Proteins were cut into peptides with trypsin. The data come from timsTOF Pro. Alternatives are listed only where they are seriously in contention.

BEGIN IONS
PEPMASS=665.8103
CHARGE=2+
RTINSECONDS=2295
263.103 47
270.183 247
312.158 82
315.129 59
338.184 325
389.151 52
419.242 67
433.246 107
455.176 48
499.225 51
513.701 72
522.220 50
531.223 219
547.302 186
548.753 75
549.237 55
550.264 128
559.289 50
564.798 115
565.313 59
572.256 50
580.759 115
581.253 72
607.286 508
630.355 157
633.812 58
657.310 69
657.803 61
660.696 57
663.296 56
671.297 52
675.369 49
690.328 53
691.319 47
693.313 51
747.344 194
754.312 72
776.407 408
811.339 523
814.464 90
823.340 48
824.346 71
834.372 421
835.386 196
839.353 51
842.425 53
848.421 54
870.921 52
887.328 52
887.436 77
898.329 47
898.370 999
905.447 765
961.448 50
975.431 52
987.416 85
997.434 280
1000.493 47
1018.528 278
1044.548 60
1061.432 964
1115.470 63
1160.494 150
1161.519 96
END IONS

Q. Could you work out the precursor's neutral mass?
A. Using (m/z − 1.00728) × 2, the mass is 1329.606 Da.

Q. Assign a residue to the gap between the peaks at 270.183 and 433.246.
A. The separation is 163.063, consistent with tyrosine (Y) at residue mass 163.063.

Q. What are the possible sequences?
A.
#1 GLVYSGM[Oxidation]GPDYR | 0.99

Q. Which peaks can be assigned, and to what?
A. 270.18 is b3, 338.18 is y2, 433.25 is b4, 499.23 is y9-CH4SO++, 522.22 is y9-H2O++, 531.22 is y9++, 550.26 is y4, 559.29 is b6-H2O, 580.76 is y10++, 607.29 is y5, 633.81 is precursor-CH4SO++, 747.34 is y7-CH4SO, 754.31 is y6, 811.34 is y7, 834.37 is y8-CH4SO, 898.37 is y8, 975.43 is b10-H2O, 997.43 is y9-CH4SO, 1061.43 is y9, 1160.49 is y10

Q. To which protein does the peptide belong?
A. Proteasome subunit alpha type-2 (PSMA2, P25787), residues 73 to 84.

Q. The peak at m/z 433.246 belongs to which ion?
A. mz=433.246; ion=b4; description=the first 4 residues (GLVY), charge 1+